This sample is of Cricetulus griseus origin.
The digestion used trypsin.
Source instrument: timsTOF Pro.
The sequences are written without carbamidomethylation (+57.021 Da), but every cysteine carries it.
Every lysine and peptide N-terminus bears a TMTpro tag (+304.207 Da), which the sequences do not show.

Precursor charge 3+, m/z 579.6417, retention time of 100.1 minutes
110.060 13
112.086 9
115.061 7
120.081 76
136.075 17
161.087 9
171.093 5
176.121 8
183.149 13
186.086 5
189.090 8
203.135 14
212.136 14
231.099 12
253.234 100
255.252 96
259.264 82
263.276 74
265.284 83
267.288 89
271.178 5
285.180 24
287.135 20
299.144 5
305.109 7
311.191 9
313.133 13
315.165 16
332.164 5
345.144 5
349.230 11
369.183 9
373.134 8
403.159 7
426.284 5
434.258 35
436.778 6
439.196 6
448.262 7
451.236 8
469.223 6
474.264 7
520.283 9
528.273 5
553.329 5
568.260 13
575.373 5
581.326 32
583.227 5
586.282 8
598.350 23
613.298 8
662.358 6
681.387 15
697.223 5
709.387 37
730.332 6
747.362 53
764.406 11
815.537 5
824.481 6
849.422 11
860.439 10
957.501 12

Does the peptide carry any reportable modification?
No, none.

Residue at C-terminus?
Arginine (R)

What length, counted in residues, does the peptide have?
13 residues long.

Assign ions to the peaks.
474.264 y4, 747.362 y7 +GSE, 860.439 y8 +I, 957.501 y9 +P, 434.258 b1 +E, 581.326 b2 +F, 709.387 b3 +Q, 271.178 y2-NH3, 586.282 y5-NH3, 730.332 y7-NH3, 553.329 a2, 681.387 a3, 112.086 R-NH3 immonium, 120.081 F immonium

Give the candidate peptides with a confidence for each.
EFQAPIGSEEGLR
Estimated confidence: confident
Next best: none

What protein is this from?
Exonuclease 3'-5' domain-containing protein 2 (A0A8C2MUH5), residues 512 to 524; the same sequence is also encoded elsewhere (other genes: 2).

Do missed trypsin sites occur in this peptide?
Missed sites: 0.